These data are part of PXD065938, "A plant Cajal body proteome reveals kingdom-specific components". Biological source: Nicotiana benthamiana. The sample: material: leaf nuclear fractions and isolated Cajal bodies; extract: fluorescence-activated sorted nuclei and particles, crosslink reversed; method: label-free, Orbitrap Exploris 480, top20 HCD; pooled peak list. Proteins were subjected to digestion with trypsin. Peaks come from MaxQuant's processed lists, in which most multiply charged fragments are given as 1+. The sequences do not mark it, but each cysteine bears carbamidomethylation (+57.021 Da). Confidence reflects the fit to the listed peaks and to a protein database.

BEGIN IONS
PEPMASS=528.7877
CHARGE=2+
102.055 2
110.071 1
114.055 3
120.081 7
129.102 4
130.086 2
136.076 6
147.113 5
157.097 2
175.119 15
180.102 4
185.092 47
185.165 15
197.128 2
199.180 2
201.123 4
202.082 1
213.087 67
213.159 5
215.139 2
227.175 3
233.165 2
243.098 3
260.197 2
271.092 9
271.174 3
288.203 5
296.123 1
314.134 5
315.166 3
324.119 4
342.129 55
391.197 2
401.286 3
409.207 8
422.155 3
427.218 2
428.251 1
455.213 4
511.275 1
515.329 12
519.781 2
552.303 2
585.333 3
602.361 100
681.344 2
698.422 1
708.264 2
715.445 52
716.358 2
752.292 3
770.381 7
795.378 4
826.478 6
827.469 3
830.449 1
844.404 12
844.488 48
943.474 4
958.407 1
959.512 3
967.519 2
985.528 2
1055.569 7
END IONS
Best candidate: [+26.0157]-ADEISNIIR
How sure: leaning
Measured neutral mass: 1055.561 Da
Peak labels:
m/z 175.119: y1+
m/z 288.203: y2+
m/z 401.286: y3+
m/z 515.329: y4+
m/z 602.361: y5+
m/z 715.445: y6+
m/z 844.488: y7+
m/z 959.512: y8+
m/z 213.087: b2+
m/z 342.129: b3+
m/z 455.213: b4+
m/z 271.174: y2-NH3+
m/z 585.333: y5-NH3+
m/z 698.422: y6-NH3+
m/z 826.478: y7-H2O+
m/z 324.119: b3-H2O+
m/z 185.092: a2+
m/z 314.134: a3+
m/z 427.218: a4+
m/z 519.781: precursor-H2O++
m/z 199.180: int. II-CO
m/z 201.123: int. IS
m/z 202.082: int. SN
m/z 227.175: int. II
m/z 315.166: int. ISN
m/z 428.251: int. ISNI
m/z 102.055: immonium E